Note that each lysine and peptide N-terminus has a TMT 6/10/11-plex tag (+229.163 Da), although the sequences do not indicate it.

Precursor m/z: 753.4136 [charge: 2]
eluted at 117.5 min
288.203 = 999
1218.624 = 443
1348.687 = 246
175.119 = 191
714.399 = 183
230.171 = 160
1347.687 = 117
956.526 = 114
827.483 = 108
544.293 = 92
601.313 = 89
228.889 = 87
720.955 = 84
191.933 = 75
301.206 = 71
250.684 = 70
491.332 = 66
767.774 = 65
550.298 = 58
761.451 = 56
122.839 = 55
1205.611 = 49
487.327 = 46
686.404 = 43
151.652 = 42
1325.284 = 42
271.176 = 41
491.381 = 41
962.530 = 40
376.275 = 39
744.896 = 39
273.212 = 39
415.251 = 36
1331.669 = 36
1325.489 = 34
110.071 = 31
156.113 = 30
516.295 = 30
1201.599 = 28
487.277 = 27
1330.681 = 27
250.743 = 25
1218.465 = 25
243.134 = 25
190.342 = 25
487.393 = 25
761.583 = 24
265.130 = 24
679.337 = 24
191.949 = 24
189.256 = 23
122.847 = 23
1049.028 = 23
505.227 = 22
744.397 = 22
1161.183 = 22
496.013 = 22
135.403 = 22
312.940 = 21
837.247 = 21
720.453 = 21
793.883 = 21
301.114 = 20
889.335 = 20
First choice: ANEGIIEFDIR, 0.99
Modified residues: only the fixed ones
Formula: C64[13C]4H109N16[15N]O21
Calculated mass: 1504.8088 Da
Explained intensity: 63%
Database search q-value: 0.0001
Measured neutral mass: 1504.813 Da
Assigned peaks: y1+ = 175.119 | tag ion = 230.171 | internal IE = 243.134 | y2-NH3+ = 271.176 | a1+ = 273.212 | y2+ = 288.203 | internal NEG = 301.114 | b1+ = 301.206 | b2+ = 415.251 | internal IEFD = 505.227 | a3+ = 516.295 | b3+ = 544.293 | y4+ = 550.298 | b4+ = 601.313 | y5+ = 679.337 | a5+ = 686.404 | b5+ = 714.399 | p-NH3++ = 744.896 | b6+ = 827.483 | b7+ = 956.526 | y8+ = 962.530 | b9-NH3+ = 1201.599 | y10+ = 1205.611 | b9+ = 1218.624

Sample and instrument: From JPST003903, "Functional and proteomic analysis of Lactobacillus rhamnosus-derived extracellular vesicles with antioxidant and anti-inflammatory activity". Sample: Lacticaseibacillus rhamnosus. The study compares the proteomes of naturally secreted extracellular vesicles (EVs) and artificially generated cell-derived vesicles (CDVs) from a water kefir isolate of Lactobacillus rhamnosus. The vesicle types were also compared in antioxidant and anti-inflammatory cell assays. Six samples were TMT 6-plex labelled and pooled into one LC-MS/MS run. Recorded for this sample: strain: BS-Pro-8 (KCTC 15876BP); material: bacterial vesicles (extracellular vesicles and cell-derived vesicles, pooled); method: TMT 6-plex, nano-LC C18, Orbitrap Exploris 480; tmt channels: extracellular vesicles and cell-derived vesicles. Cleaved with trypsin. Fragmentation used: HCD.